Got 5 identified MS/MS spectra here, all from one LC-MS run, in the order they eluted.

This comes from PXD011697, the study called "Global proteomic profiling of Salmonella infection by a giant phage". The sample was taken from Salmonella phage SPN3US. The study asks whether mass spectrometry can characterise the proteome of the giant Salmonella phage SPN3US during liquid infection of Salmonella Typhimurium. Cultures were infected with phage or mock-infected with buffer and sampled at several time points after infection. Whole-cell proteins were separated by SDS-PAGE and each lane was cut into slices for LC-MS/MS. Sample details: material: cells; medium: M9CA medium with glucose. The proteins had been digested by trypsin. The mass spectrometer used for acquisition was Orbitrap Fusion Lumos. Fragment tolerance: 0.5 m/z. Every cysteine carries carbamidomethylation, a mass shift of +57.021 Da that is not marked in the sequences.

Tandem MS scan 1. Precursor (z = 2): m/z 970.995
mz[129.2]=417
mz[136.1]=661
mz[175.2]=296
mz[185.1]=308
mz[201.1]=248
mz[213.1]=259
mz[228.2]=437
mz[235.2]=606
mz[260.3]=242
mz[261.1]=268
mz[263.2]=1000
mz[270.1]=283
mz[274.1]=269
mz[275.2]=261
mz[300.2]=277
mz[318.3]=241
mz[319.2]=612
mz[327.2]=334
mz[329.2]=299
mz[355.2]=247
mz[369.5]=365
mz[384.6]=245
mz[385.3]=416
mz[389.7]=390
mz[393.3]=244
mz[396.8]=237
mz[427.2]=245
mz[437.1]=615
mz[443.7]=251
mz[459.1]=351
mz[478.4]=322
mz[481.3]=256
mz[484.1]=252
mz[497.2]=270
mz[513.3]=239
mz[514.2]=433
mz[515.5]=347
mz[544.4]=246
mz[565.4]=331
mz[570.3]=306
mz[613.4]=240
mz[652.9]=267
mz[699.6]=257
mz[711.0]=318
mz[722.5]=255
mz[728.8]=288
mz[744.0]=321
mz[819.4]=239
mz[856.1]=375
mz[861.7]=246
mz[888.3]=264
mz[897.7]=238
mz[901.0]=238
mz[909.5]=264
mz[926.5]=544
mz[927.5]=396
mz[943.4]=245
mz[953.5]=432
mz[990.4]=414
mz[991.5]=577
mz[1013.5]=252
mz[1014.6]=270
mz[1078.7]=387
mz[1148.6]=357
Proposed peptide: YVVNGM[+15.9949]LASPSLQSAM[+15.9949]IK
Chance of being right: 90%
Neutral mass: 1939.975 Da; Order not shown by the fragments: Y1-V2, V3-L7, A8-S9, P10-Q13, A15-M16, I17-K18
Ion assignments:
mz[129.2]=417 = y1-H2O
mz[136.1]=661 = none
mz[175.2]=296 = none
mz[185.1]=308 = none
mz[201.1]=248 = none
mz[213.1]=259 = none
mz[228.2]=437 = none
mz[235.2]=606 = a2
mz[260.3]=242 = y2
mz[261.1]=268 = none
mz[263.2]=1000 = b2
mz[270.1]=283 = none
mz[274.1]=269 = none
mz[275.2]=261 = none
mz[300.2]=277 = none
mz[318.3]=241 = none
mz[319.2]=612 = none
mz[327.2]=334 = none
mz[329.2]=299 = none
mz[355.2]=247 = none
mz[369.5]=365 = none
mz[384.6]=245 = none
mz[385.3]=416 = none
mz[389.7]=390 = none
mz[393.3]=244 = none
mz[396.8]=237 = none
mz[427.2]=245 = none
mz[437.1]=615 = none
mz[443.7]=251 = none
mz[459.1]=351 = none
mz[478.4]=322 = y4
mz[481.3]=256 = none
mz[484.1]=252 = none
mz[497.2]=270 = none
mz[513.3]=239 = none
mz[514.2]=433 = none
mz[515.5]=347 = none
mz[544.4]=246 = none
mz[565.4]=331 = y5
mz[570.3]=306 = none
mz[613.4]=240 = none
mz[652.9]=267 = none
mz[699.6]=257 = none
mz[711.0]=318 = none
mz[722.5]=255 = none
mz[728.8]=288 = none
mz[744.0]=321 = none
mz[819.4]=239 = none
mz[856.1]=375 = none
mz[861.7]=246 = none
mz[888.3]=264 = none
mz[897.7]=238 = none
mz[901.0]=238 = none
mz[909.5]=264 = none
mz[926.5]=544 = none
mz[927.5]=396 = none
mz[943.4]=245 = none
mz[953.5]=432 = none
mz[990.4]=414 = y9
mz[991.5]=577 = none
mz[1013.5]=252 = none
mz[1014.6]=270 = none
mz[1078.7]=387 = none
mz[1148.6]=357 = y11

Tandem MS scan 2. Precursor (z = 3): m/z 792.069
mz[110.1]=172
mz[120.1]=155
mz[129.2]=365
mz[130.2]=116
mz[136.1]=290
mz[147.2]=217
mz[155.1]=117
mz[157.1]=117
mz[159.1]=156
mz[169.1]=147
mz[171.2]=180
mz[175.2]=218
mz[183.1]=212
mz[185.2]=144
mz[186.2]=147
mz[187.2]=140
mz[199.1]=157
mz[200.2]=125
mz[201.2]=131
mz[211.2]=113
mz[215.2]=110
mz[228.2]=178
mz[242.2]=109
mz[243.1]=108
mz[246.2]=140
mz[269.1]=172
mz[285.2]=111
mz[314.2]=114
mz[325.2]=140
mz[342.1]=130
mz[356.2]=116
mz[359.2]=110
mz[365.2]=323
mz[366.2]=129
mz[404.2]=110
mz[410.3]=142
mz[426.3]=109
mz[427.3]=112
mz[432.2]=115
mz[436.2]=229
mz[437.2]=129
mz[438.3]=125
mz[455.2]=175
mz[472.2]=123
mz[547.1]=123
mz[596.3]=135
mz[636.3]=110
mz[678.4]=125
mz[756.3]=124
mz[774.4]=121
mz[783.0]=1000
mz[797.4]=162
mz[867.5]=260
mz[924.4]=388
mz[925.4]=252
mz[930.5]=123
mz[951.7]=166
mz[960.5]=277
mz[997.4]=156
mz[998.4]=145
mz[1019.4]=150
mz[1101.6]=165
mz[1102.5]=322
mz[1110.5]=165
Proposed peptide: LGANVWPLNTVQFSNHTQYGK
Chance of being right: 90%
Neutral mass: 2373.185 Da; Order not shown by the fragments: L1-G2, P7-V11, Q12-H16, T17-G20
Ion assignments:
mz[110.1]=172 = imm(H)
mz[120.1]=155 = imm(F)
mz[129.2]=365 = y1-H2O
mz[130.2]=116 = none
mz[136.1]=290 = imm(Y)
mz[147.2]=217 = y1
mz[155.1]=117 = none
mz[157.1]=117 = none
mz[159.1]=156 = imm(W)
mz[169.1]=147 = none
mz[171.2]=180 = b2
mz[175.2]=218 = none
mz[183.1]=212 = none
mz[185.2]=144 = none
mz[186.2]=147 = y2-H2O
mz[187.2]=140 = none
mz[199.1]=157 = none
mz[200.2]=125 = none
mz[201.2]=131 = none
mz[211.2]=113 = none
mz[215.2]=110 = none
mz[228.2]=178 = none
mz[242.2]=109 = b3
mz[243.1]=108 = none
mz[246.2]=140 = none
mz[269.1]=172 = none
mz[285.2]=111 = none
mz[314.2]=114 = none
mz[325.2]=140 = none
mz[342.1]=130 = none
mz[356.2]=116 = b4
mz[359.2]=110 = none
mz[365.2]=323 = none
mz[366.2]=129 = none
mz[404.2]=110 = y10^3+
mz[410.3]=142 = none
mz[426.3]=109 = none
mz[427.3]=112 = none
mz[432.2]=115 = none
mz[436.2]=229 = none
mz[437.2]=129 = none
mz[438.3]=125 = none
mz[455.2]=175 = b5
mz[472.2]=123 = none
mz[547.1]=123 = none
mz[596.3]=135 = y5
mz[636.3]=110 = none
mz[678.4]=125 = none
mz[756.3]=124 = none
mz[774.4]=121 = none
mz[783.0]=1000 = none
mz[797.4]=162 = none
mz[867.5]=260 = y15^2+
mz[924.4]=388 = none
mz[925.4]=252 = none
mz[930.5]=123 = none
mz[951.7]=166 = none
mz[960.5]=277 = y16^2+
mz[997.4]=156 = none
mz[998.4]=145 = none
mz[1019.4]=150 = none
mz[1101.6]=165 = none
mz[1102.5]=322 = y19^2+
mz[1110.5]=165 = none

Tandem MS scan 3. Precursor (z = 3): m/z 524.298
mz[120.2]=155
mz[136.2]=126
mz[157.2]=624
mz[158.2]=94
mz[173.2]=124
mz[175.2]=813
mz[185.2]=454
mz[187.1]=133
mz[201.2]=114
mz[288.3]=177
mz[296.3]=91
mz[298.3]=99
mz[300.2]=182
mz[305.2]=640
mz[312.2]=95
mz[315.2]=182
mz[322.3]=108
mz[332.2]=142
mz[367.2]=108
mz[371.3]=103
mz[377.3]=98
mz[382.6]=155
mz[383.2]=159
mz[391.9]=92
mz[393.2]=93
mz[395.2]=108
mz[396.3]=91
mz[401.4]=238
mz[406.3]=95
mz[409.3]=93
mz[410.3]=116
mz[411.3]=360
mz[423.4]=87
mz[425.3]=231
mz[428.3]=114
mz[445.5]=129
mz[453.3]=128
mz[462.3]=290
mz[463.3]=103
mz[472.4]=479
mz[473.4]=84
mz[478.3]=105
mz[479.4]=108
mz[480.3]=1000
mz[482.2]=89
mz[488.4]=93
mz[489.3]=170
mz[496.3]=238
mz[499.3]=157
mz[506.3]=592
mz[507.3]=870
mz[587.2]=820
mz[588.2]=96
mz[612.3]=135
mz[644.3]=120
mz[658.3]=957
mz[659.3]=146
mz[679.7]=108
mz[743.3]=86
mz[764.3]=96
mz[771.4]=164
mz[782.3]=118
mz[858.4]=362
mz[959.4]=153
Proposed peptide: ALDAQLTSLADALLR
Chance of being right: 99%
Neutral mass: 1569.872 Da; Order not shown by the fragments: A1-L2, T7-L9
Ion assignments:
mz[120.2]=155 = none
mz[136.2]=126 = none
mz[157.2]=624 = a2 or y1-H2O
mz[158.2]=94 = none
mz[173.2]=124 = none
mz[175.2]=813 = y1
mz[185.2]=454 = b2
mz[187.1]=133 = none
mz[201.2]=114 = y3^2+
mz[288.3]=177 = y2
mz[296.3]=91 = none
mz[298.3]=99 = none
mz[300.2]=182 = b3
mz[305.2]=640 = none
mz[312.2]=95 = none
mz[315.2]=182 = none
mz[322.3]=108 = none
mz[332.2]=142 = none
mz[367.2]=108 = none
mz[371.3]=103 = b4
mz[377.3]=98 = none
mz[382.6]=155 = none
mz[383.2]=159 = none
mz[391.9]=92 = b8-H2O^2+
mz[393.2]=93 = none
mz[395.2]=108 = none
mz[396.3]=91 = none
mz[401.4]=238 = y3
mz[406.3]=95 = none
mz[409.3]=93 = none
mz[410.3]=116 = none
mz[411.3]=360 = none
mz[423.4]=87 = none
mz[425.3]=231 = none
mz[428.3]=114 = none
mz[445.5]=129 = none
mz[453.3]=128 = none
mz[462.3]=290 = none
mz[463.3]=103 = none
mz[472.4]=479 = y4
mz[473.4]=84 = y4 13C
mz[478.3]=105 = none
mz[479.4]=108 = none
mz[480.3]=1000 = y9^2+
mz[482.2]=89 = none
mz[488.4]=93 = none
mz[489.3]=170 = none
mz[496.3]=238 = none
mz[499.3]=157 = b5
mz[506.3]=592 = none
mz[507.3]=870 = none
mz[587.2]=820 = y5
mz[588.2]=96 = y5 13C
mz[612.3]=135 = none
mz[644.3]=120 = none
mz[658.3]=957 = y6
mz[659.3]=146 = y6 13C
mz[679.7]=108 = none
mz[743.3]=86 = none
mz[764.3]=96 = none
mz[771.4]=164 = none
mz[782.3]=118 = none
mz[858.4]=362 = none
mz[959.4]=153 = none

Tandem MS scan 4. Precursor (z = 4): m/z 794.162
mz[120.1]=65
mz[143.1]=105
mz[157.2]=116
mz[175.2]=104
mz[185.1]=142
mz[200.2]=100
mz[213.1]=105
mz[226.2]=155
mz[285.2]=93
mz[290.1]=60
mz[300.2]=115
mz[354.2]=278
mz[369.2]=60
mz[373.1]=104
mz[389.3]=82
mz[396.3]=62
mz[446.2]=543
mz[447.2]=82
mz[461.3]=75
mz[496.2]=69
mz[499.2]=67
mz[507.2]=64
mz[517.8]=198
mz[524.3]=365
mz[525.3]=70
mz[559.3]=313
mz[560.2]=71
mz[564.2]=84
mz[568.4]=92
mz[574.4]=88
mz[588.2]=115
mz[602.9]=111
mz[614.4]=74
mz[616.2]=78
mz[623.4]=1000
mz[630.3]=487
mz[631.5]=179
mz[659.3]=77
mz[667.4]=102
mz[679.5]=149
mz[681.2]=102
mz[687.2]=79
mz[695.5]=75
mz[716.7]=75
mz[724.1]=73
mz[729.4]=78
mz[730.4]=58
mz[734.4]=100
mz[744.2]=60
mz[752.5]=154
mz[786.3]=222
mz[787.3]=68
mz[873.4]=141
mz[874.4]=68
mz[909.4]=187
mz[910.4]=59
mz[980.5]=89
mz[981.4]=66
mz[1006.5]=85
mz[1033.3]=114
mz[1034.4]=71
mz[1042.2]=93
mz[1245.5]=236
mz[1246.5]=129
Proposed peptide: GLPQQPIDQNLLDALAAGLPDCSGVALGVDR
Chance of being right: 99%
Neutral mass: 3172.619 Da; Order not shown by the fragments: G1-Q4, P6-I7, D8-N10, L12-A14, L15-A16, A17-L19, P20-D21
Ion assignments:
mz[120.1]=65 = none
mz[143.1]=105 = a2
mz[157.2]=116 = y1-H2O
mz[175.2]=104 = y1
mz[185.1]=142 = none
mz[200.2]=100 = none
mz[213.1]=105 = none
mz[226.2]=155 = none
mz[285.2]=93 = none
mz[290.1]=60 = y2
mz[300.2]=115 = none
mz[354.2]=278 = none
mz[369.2]=60 = none
mz[373.1]=104 = none
mz[389.3]=82 = y3
mz[396.3]=62 = b4
mz[446.2]=543 = y4
mz[447.2]=82 = y4 13C
mz[461.3]=75 = none
mz[496.2]=69 = a5
mz[499.2]=67 = none
mz[507.2]=64 = b5-NH3
mz[517.8]=198 = none
mz[524.3]=365 = b5
mz[525.3]=70 = b5 13C
mz[559.3]=313 = y5
mz[560.2]=71 = y5 13C
mz[564.2]=84 = none
mz[568.4]=92 = none
mz[574.4]=88 = none
mz[588.2]=115 = none
mz[602.9]=111 = b11^2+
mz[614.4]=74 = none
mz[616.2]=78 = none
mz[623.4]=1000 = y12^2+
mz[630.3]=487 = y6
mz[631.5]=179 = none
mz[659.3]=77 = none
mz[667.4]=102 = none
mz[679.5]=149 = none
mz[681.2]=102 = none
mz[687.2]=79 = none
mz[695.5]=75 = none
mz[716.7]=75 = none
mz[724.1]=73 = none
mz[729.4]=78 = y7
mz[730.4]=58 = none
mz[734.4]=100 = b7
mz[744.2]=60 = y15^2+
mz[752.5]=154 = b14^2+
mz[786.3]=222 = y8
mz[787.3]=68 = y8 13C
mz[873.4]=141 = y9
mz[874.4]=68 = y9 13C
mz[909.4]=187 = none
mz[910.4]=59 = none
mz[980.5]=89 = none
mz[981.4]=66 = none
mz[1006.5]=85 = none
mz[1033.3]=114 = y10
mz[1034.4]=71 = y10 13C
mz[1042.2]=93 = y21^2+
mz[1245.5]=236 = y12
mz[1246.5]=129 = y12 13C

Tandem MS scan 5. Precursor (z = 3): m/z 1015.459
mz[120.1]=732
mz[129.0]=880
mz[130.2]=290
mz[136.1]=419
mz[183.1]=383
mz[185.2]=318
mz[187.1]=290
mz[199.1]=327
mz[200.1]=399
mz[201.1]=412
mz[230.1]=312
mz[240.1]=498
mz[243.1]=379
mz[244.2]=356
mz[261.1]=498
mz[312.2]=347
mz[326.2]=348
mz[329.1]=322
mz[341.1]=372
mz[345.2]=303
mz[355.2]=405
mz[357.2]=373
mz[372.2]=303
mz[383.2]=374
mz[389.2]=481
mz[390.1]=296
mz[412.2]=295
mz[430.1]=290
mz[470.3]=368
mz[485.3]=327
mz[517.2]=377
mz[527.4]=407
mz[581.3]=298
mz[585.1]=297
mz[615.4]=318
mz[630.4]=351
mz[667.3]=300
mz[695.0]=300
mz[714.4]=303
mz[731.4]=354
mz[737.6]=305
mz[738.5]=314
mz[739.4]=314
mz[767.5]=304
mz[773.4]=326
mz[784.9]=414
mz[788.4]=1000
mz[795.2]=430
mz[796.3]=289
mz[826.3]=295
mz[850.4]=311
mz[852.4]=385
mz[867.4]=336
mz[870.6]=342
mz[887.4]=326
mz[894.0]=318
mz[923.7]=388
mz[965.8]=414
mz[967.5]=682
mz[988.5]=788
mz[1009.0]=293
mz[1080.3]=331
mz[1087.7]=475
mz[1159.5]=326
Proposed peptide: EKDGAADAEDRVTIDFTGSVDGEEFEGGK
Chance of being right: 90%
Neutral mass: 3043.355 Da; Order not shown by the fragments: E1-G4, A5-E9, D10-F16, T17-V20, E23-E26, G27-K29
Ion assignments:
mz[120.1]=732 = imm(F)
mz[129.0]=880 = none
mz[130.2]=290 = none
mz[136.1]=419 = none
mz[183.1]=383 = none
mz[185.2]=318 = none
mz[187.1]=290 = b3^2+ or y2-NH3
mz[199.1]=327 = none
mz[200.1]=399 = none
mz[201.1]=412 = none
mz[230.1]=312 = a2
mz[240.1]=498 = none
mz[243.1]=379 = y3-H2O
mz[244.2]=356 = none
mz[261.1]=498 = y3
mz[312.2]=347 = none
mz[326.2]=348 = none
mz[329.1]=322 = none
mz[341.1]=372 = none
mz[345.2]=303 = a3
mz[355.2]=405 = none
mz[357.2]=373 = none
mz[372.2]=303 = none
mz[383.2]=374 = none
mz[389.2]=481 = none
mz[390.1]=296 = none
mz[412.2]=295 = b4-H2O
mz[430.1]=290 = b4
mz[470.3]=368 = none
mz[485.3]=327 = none
mz[517.2]=377 = none
mz[527.4]=407 = none
mz[581.3]=298 = none
mz[585.1]=297 = none
mz[615.4]=318 = none
mz[630.4]=351 = none
mz[667.3]=300 = none
mz[695.0]=300 = none
mz[714.4]=303 = none
mz[731.4]=354 = none
mz[737.6]=305 = none
mz[738.5]=314 = none
mz[739.4]=314 = none
mz[767.5]=304 = none
mz[773.4]=326 = none
mz[784.9]=414 = none
mz[788.4]=1000 = none
mz[795.2]=430 = y7
mz[796.3]=289 = none
mz[826.3]=295 = none
mz[850.4]=311 = none
mz[852.4]=385 = y8
mz[867.4]=336 = b16^2+
mz[870.6]=342 = none
mz[887.4]=326 = b9
mz[894.0]=318 = none
mz[923.7]=388 = none
mz[965.8]=414 = none
mz[967.5]=682 = y9
mz[988.5]=788 = none
mz[1009.0]=293 = none
mz[1080.3]=331 = none
mz[1087.7]=475 = none
mz[1159.5]=326 = none